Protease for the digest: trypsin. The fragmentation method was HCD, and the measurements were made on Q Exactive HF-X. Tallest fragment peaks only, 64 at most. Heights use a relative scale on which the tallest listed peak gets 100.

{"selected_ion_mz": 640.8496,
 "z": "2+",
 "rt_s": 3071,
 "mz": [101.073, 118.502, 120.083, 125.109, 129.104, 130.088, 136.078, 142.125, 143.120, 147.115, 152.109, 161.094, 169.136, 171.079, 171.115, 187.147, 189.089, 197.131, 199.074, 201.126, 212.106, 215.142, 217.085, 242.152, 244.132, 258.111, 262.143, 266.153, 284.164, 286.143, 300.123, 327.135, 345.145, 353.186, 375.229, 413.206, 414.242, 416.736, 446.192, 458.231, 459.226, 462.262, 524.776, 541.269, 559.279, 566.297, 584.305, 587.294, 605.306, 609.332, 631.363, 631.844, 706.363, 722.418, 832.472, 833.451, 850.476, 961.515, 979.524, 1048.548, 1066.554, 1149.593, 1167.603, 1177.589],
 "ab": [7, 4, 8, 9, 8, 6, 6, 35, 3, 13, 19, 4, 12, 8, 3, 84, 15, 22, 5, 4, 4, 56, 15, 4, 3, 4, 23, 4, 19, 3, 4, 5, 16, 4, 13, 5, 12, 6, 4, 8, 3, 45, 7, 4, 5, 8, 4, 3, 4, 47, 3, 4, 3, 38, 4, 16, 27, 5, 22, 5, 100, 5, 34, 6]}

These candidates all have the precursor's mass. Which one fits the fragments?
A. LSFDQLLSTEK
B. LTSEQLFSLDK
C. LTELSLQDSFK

Option: B; peptide: LTSEQLFSLDK.

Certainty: almost certain, 99%
Annotation: 101.073 is Q immonium, 120.083 is F immonium, 129.104 is y1-H2O, 130.088 is y1-NH3, 147.115 is y1, 161.094 is internal TS-CO, 171.079 is internal TS-H2O, 187.147 is a2, 189.089 is internal TS, 197.131 is b2-H2O, 199.074 is internal SE-H2O, 201.126 is internal SL, 215.142 is b2, 217.085 is internal SE, 242.152 is internal QL, 244.132 is y2-H2O, 258.111 is internal EQ, 262.143 is y2, 284.164 is b3-H2O, 327.135 is internal SEQ-H2O, 345.145 is internal SEQ, 375.229 is y3, 413.206 is b4-H2O, 416.736 is y7-H2O(2+), 446.192 is internal TSEQ, 458.231 is internal SEQL, 462.262 is y4, 524.776 is y9-H2O(2+), 541.269 is b5-H2O, 559.279 is b5, 584.305 is y10(2+), 609.332 is y5, 631.844 is precursor-H2O(2+), 722.418 is y6, 832.472 is y7-H2O, 833.451 is y7-NH3, 850.476 is y7, 961.515 is y8-H2O, 979.524 is y8, 1048.548 is y9-H2O, 1066.554 is y9, 1149.593 is y10-H2O, 1167.603 is y10